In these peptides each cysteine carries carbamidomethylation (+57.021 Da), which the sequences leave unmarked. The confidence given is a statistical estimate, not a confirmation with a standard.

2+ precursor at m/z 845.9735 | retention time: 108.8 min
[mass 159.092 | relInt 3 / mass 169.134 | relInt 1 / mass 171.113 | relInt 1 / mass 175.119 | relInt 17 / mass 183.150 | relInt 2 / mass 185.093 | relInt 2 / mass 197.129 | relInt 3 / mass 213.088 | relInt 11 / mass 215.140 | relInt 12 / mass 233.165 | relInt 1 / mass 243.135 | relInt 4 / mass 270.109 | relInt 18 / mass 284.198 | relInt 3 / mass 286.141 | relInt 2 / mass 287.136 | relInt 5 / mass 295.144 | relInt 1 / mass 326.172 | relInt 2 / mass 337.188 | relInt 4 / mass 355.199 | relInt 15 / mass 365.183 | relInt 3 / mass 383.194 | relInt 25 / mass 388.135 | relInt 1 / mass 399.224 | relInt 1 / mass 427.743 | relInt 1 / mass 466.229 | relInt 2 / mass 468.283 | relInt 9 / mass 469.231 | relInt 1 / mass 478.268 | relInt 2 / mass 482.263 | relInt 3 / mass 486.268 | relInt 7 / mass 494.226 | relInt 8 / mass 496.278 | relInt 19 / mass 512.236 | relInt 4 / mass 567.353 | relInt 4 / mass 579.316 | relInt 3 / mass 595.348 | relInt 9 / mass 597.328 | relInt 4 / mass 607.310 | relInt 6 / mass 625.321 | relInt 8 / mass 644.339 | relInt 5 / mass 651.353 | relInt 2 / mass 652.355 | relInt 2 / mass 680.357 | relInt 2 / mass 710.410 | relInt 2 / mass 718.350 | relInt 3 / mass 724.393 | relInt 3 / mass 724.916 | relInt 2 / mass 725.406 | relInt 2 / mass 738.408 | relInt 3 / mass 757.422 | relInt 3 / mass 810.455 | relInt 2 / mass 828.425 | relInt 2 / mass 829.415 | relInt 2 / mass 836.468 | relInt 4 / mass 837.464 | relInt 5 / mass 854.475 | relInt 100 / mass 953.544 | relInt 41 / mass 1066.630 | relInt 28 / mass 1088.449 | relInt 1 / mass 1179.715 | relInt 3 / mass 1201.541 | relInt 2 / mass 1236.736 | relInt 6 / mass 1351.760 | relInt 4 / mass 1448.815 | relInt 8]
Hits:
- ELPDGLIVPLGTPVDR	0.99
Chemical formula: C76H127N19O24 | Precursor error: +1.4 ppm | Explained intensity: 85% | Residues the ladder does not order: E1-L2, G11-T12, P13-D15
Peak identities:
m/z 175.119: y1
m/z 486.268: y4
m/z 644.339: y6
m/z 757.422: y7
m/z 854.475: y8
m/z 427.743: y8++
m/z 953.544: y9
m/z 1066.630: y10
m/z 1179.715: y11
m/z 1236.736: y12
m/z 1351.760: y13
m/z 1448.815: y14
m/z 724.916: y14++
m/z 243.135: b2
m/z 512.236: b5
m/z 625.321: b6
m/z 738.408: b7
m/z 836.468: y8-H2O
m/z 494.226: b5-H2O
m/z 607.310: b6-H2O
m/z 215.140: a2
m/z 597.328: a6
m/z 710.410: a7
m/z 169.134: int(VP-CO)
m/z 171.113: int(GL)
m/z 185.093: int(PD-CO)
m/z 197.129: int(VP)
m/z 213.088: int(PD)
m/z 270.109: int(PDG)
m/z 284.198: int(GLI)
m/z 286.141: int(DGL)
m/z 326.172: int(LPD)
m/z 355.199: int(GTPV)
m/z 383.194: int(LPDG)
m/z 399.224: int(DGLI)
m/z 496.278: int(PDGLI)
m/z 595.348: int(PDGLIV)

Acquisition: Material from Bombyx mori was analysed. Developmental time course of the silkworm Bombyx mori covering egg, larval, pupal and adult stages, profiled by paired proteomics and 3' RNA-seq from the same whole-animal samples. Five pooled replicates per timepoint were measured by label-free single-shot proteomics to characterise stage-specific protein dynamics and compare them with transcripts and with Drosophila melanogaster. Experimental condition: material: whole animal; time: pupa, day 3 post-pupation; stage: pupa. Protease used: trypsin. The instrument in this experiment was Orbitrap Exploris 480; ions were fragmented by HCD.